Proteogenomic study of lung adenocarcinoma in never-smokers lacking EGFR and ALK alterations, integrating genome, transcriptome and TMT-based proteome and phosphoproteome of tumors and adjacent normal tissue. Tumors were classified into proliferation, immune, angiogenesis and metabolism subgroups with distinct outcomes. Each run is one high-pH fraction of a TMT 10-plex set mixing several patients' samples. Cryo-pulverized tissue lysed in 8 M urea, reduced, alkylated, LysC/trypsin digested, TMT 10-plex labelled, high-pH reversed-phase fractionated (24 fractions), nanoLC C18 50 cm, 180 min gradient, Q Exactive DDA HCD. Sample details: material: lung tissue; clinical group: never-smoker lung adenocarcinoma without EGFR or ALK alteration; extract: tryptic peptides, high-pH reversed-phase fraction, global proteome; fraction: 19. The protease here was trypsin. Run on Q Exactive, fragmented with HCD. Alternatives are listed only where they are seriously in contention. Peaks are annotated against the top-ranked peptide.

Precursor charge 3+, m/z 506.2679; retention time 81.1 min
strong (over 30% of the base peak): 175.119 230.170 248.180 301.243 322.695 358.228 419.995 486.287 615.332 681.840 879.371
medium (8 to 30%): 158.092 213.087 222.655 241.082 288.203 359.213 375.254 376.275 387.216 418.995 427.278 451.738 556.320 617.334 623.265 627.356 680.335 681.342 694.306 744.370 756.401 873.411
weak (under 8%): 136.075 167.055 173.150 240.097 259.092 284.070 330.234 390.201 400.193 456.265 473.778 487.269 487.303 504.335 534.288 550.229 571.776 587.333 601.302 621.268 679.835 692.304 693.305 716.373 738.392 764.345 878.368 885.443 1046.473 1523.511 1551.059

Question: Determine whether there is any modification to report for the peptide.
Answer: Yes. Modification(s): a TMT 6/10/11-plex tag on the N-terminus.

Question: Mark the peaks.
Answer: 230.17 [cleaved tag]; 175.12 [y_1]; 486.29 [b_2]; 358.23 [b_1]; 615.33 [b_3]; 322.70 [y_5^2]; 627.36 [y_5-17]; 222.66 [y_3^2]; 756.40 [y_6-17]; 387.22 [y_6^2]; 451.74 [y_7^2]; 556.32 [y_4-17]; 158.09 [y_1-17]; 288.20 [y_2]; 873.41 [b_5]; 427.28 [y_3-17]; 744.37 [b_4]; 716.37 [a_4]; 587.33 [a_3]; 885.44 [y_7-17]; 330.23 [a_1]; 571.78 [y_9-17^2]

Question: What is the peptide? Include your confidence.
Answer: (tmt)-QQEEEAERLR
Match probability: 99%
Lower-ranked matches: nothing close